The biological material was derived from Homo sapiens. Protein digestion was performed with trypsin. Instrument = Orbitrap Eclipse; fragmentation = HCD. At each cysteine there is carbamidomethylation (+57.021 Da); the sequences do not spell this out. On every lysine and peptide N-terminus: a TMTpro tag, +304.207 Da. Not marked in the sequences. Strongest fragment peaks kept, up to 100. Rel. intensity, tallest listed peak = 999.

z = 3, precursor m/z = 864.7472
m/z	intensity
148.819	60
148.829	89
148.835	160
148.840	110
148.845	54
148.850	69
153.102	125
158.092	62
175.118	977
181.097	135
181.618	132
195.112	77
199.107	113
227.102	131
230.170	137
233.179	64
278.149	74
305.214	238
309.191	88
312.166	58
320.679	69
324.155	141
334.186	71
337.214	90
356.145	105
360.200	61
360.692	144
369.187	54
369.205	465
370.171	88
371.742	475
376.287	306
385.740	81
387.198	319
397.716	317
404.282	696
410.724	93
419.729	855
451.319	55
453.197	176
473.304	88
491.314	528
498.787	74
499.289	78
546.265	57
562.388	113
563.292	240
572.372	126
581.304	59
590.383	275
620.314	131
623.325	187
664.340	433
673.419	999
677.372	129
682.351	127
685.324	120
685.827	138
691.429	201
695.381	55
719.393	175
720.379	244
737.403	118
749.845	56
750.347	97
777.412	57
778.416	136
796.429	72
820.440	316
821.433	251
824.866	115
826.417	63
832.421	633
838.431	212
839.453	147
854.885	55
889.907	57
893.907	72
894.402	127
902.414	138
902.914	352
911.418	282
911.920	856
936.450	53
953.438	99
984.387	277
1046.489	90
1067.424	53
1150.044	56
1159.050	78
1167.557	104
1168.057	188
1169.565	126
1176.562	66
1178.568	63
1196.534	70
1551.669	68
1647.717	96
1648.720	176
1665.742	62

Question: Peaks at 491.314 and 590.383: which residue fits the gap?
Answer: A residue mass of 99.068, that of valine (V), matches the observed gap of 99.069.

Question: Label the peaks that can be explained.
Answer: 175.12 y(1); 387.20 y(3); 320.68 y(5) 2+; 737.40 y(6); 369.21 y(6) 2+; 419.73 y(7) 2+; 685.32 y(12) 2+; 749.85 y(13) 2+; 911.42 y(16) 2+; 404.28 b(1); 491.31 b(2); 590.38 b(3); 158.09 y(1)-NH3; 369.19 y(3)-H2O; 370.17 y(3)-NH3; 623.33 y(5)-NH3; 312.17 y(5)-NH3 2+; 719.39 y(6)-H2O; 720.38 y(6)-NH3; 360.20 y(6)-H2O 2+; 360.69 y(6)-NH3 2+; 820.44 y(7)-H2O; 410.72 y(7)-H2O 2+; 936.45 y(8)-NH3; 902.41 y(16)-H2O 2+; 902.91 y(16)-NH3 2+; 473.30 b(2)-H2O; 572.37 b(3)-H2O; 673.42 b(4)-H3PO4; 376.29 a(1); 562.39 a(3); 181.10 TP-H2O internal; 195.11 PP internal; 199.11 TP internal; 227.10 PE internal; 324.16 PPE internal; 356.15 PEE internal; 453.20 PPEE internal; 563.29 PPRPD internal; 305.21 tag ion; 685.83 y(12) 2+ isotope; 750.35 y(13) 2+ isotope

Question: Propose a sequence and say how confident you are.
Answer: VSVT(ph)PPEESQNSDTPPRPDR - 0.99

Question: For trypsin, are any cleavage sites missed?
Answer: Missed sites: 0.

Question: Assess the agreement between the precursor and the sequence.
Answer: Taking 864.7469 as the calculated m/z, the error equals +0.3 ppm.

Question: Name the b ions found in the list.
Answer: b1, b2 and b3.